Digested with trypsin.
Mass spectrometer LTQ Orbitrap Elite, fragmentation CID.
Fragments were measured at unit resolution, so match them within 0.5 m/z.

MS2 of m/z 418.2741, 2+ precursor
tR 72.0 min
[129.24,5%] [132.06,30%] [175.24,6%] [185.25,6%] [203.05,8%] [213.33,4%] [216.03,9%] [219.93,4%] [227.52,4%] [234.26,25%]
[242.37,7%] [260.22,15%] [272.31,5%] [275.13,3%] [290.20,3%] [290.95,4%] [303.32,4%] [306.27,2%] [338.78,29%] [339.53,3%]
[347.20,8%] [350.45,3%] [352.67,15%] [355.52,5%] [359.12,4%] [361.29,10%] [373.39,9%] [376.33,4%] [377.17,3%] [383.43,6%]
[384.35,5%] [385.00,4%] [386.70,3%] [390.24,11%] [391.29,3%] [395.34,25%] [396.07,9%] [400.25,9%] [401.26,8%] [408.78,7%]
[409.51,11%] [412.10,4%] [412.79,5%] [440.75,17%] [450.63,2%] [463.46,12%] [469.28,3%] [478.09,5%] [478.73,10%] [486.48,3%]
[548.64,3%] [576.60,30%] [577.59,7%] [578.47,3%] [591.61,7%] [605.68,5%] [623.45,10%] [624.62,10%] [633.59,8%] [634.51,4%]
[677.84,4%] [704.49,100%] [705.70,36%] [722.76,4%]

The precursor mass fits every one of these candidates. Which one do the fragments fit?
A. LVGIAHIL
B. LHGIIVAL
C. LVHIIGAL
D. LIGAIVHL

C
Compare the matched b and y ions: 10 for A, 7 for B, 15 for C and 7 for D.

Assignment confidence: 99%
Labelled peaks:
| m/z | ion |
|---|---|
| 132.06 | y1 |
| 203.05 | y2 |
| 260.22 | y3 |
| 373.39 | y4 |
| 486.48 | y5 |
| 623.45 | y6 |
| 213.33 | b2 |
| 463.46 | b4 |
| 576.60 | b5 |
| 633.59 | b6 |
| 704.49 | b7 |
| 409.51 | precursor-H2O^2 |
| 577.59 | b5 isotope |
| 634.51 | b6 isotope |